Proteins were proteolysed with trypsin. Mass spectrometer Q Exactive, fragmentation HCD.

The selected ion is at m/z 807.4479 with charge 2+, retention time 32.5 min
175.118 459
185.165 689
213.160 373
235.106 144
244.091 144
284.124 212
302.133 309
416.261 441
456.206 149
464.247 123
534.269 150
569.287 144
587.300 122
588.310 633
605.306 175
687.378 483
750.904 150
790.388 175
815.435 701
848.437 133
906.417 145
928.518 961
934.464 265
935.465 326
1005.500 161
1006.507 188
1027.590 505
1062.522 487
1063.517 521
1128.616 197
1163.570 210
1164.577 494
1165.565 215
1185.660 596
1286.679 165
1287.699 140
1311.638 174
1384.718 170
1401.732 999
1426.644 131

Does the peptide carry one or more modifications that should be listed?
Yes, it has deamidation on N3.

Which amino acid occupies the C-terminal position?
Arginine, symbol R.

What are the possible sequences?
1. IVN(+0.98)TGTVLQVGDGIAR 0.85

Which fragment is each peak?
175.118 = y1; 185.165 = a2; 213.160 = b2; 416.261 = y4; 569.287 = b6-H2O; 587.300 = b6; 588.310 = y6; 687.378 = y7; 750.904 = y15++; 815.435 = y8; 928.518 = y9; 1027.590 = y10; 1185.660 = y12; 1401.732 = y14

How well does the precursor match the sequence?
With a calculated m/z of 807.4465, the error comes to +1.7 ppm.